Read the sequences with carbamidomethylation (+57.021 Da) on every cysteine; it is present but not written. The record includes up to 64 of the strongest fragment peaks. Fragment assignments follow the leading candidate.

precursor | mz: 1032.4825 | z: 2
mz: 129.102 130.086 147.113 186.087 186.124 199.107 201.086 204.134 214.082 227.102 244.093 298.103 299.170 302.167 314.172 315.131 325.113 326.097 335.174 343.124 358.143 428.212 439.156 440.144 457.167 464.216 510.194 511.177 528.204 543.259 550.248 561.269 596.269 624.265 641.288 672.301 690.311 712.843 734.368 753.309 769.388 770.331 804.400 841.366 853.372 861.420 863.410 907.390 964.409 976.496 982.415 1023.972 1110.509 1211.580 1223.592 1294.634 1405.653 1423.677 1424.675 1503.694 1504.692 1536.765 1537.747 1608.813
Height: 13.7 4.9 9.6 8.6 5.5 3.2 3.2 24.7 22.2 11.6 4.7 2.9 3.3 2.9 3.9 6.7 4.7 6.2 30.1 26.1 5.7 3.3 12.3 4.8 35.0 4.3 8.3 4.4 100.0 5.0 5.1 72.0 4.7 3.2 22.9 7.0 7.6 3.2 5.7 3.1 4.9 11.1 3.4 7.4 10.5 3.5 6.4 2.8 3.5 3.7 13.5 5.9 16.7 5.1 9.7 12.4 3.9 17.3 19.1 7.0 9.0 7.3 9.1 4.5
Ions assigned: 147.113 -> y1, 204.134 -> y2, 335.174 -> y3, 464.216 -> y4, 561.269 -> y5, 690.311 -> y6, 853.372 -> y7, 982.415 -> y8, 1110.509 -> y9, 1223.592 -> y10, 1294.634 -> y11, 1423.677 -> y12, 1536.765 -> y13, 804.400 -> y14++, 861.420 -> y15++, 214.082 -> b2, 343.124 -> b3, 457.167 -> b4, 528.204 -> b5, 641.288 -> b6, 770.331 -> b7, 841.366 -> b8, 1211.580 -> b11, 1503.694 -> b13, 129.102 -> y1-H2O, 130.086 -> y1-NH3, 186.124 -> y2-H2O, 543.259 -> y5-H2O, 672.301 -> y6-H2O, 964.409 -> y8-H2O, 1405.653 -> y12-H2O, 325.113 -> b3-H2O, 326.097 -> b3-NH3, 439.156 -> b4-H2O, 440.144 -> b4-NH3, 510.194 -> b5-H2O, 511.177 -> b5-NH3, 624.265 -> b6-NH3, 753.309 -> b7-NH3, 186.087 -> a2, 315.131 -> a3, 1023.972 -> parent-NH3++, 199.107 -> internal EP-CO, 201.086 -> internal AE, 227.102 -> internal EP, 244.093 -> internal EN, 299.170 -> internal NAI, 314.172 -> internal AIE, 358.143 -> internal PEM, 428.212 -> internal ENAI, 550.248 -> internal KEYE, 1424.675 -> y12 13C, 1504.692 -> b13 13C
Candidates, best first:
#1 [+27.9949]-NAENAIEALKEYEPEMGK, probability 0.75
Measured neutral mass: 2062.950 Da

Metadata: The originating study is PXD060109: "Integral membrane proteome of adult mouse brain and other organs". This one is from Mus musculus. The proteins underwent trypsin digestion.